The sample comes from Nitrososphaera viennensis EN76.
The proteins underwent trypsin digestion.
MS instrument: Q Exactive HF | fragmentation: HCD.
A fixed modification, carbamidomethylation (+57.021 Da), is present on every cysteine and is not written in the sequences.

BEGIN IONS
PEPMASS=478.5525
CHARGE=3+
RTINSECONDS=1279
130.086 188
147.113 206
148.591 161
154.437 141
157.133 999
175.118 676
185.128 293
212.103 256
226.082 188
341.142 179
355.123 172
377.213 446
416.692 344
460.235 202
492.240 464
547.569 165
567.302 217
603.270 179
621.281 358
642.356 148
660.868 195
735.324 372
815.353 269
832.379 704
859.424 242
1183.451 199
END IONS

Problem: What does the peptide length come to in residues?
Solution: Residue count: 13.

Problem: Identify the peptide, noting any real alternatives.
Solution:
#1 AIENSSPNEDTTR (99%)

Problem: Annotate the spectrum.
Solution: 157.133 -> a2, 175.118 -> y1, 185.128 -> b2, 212.103 -> int(PN), 341.142 -> int(PNE), 377.213 -> y3, 416.692 -> y7++, 492.240 -> y4, 603.270 -> y5-H2O, 621.281 -> y5, 735.324 -> y6, 815.353 -> y7-NH3, 832.379 -> y7